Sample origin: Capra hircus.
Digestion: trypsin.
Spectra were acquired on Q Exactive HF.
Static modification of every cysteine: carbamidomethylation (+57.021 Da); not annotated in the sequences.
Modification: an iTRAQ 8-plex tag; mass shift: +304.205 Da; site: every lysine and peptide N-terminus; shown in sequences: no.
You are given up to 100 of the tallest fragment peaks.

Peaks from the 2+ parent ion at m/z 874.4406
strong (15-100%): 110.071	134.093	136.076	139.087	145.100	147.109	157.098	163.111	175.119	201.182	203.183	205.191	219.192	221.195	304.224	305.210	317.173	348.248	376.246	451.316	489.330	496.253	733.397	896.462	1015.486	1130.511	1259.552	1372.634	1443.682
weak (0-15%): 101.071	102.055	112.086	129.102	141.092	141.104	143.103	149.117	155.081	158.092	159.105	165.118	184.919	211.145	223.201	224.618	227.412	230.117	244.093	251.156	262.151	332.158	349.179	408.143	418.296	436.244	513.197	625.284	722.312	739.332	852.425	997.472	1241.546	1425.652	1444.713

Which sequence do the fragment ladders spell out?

Neutral precursor mass: 1746.867 Da, from m/z 874.4406 at charge 2+.

In the y series, reading runs from the C-terminus and begins at water plus a proton (19.018):
y1 175.119: +156.101 = R
y2 262.151: +87.032 = S
y3 349.179: +87.028 = S
y4 496.253: +147.074 = F
y5 625.284: +129.031 = E
y6 739.332: +114.048 = N
y7 852.425: +113.093 = L/I
y8 1015.486: +163.061 = Y
y9 1130.511: +115.025 = D
y10 1259.552: +129.041 = E
y11 1372.634: +113.082 = L/I
Beyond the last y ion, up to the whole peptide (MH+): 375.24 = A with the terminal +304.21

b ions: N-terminus first, starting mass one proton (1.007):
b1 376.246: +375.239 = A with the terminal +304.21
b2 489.330: +113.084 = L/I
b4 733.397: +244.067 = a gap, perhaps D + E
b5 896.462: +163.065 = Y

With a calculated mass of 1746.873 Da, AIEDYINEFSSR is the matched peptide. Caveat: nothing in these steps tells L from I.

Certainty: 0.99
Identified fragments: 175.119 y1 +R | 262.151 y2 +S | 349.179 y3 +S | 496.253 y4 +F | 625.284 y5 +E | 739.332 y6 +N | 852.425 y7 +I | 1015.486 y8 +Y | 1130.511 y9 +D | 1259.552 y10 +E | 1372.634 y11 +I | 376.246 b1 +A | 489.330 b2 +I | 733.397 b4 +ED | 896.462 b5 +Y | 158.092 y1-NH3 | 332.158 y3-NH3 | 722.312 y6-NH3 | 997.472 y8-H2O | 1241.546 y10-H2O | 348.248 a1 | 244.093 int. NE | 102.055 imm E | 112.086 imm R-NH3 | 136.076 imm Y | 305.210 cleaved tag